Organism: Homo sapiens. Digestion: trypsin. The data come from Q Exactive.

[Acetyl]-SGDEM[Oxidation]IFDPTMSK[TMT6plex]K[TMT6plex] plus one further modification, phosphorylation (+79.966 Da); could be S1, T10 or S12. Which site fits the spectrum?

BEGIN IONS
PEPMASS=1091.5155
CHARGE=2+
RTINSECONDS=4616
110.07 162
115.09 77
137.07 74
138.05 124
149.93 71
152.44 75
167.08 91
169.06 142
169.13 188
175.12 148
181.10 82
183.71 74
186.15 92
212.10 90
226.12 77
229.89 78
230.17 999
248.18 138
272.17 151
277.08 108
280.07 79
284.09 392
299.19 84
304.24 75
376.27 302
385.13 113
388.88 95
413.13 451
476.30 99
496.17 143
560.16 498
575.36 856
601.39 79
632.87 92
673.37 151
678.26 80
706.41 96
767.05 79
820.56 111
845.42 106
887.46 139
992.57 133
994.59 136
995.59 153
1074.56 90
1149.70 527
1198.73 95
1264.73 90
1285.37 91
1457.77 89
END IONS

The modification is assigned to S1: [Acetyl]-S[Phospho]GDEM[Oxidation]IFDPTMSK[TMT6plex]K[TMT6plex]. The modification must be on S1, not on T10, to fit y7^2 at 632.87, y8^2 at 706.41 and y6 at 1149.70. y8^2 at 706.41, y3 at 820.56 and y6 at 1149.70 will fit S1 but will not fit S12.

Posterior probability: 99%
Annotated peaks:
230.17 → cleaved tag
1149.70 → y6
560.16 → b5-H3PO4
413.13 → b4-H3PO4
284.09 → b3-H3PO4
376.27 → y1
169.06 → b2-H3PO4
820.56 → y3
706.41 → y8^2
632.87 → y7^2
1264.73 → y7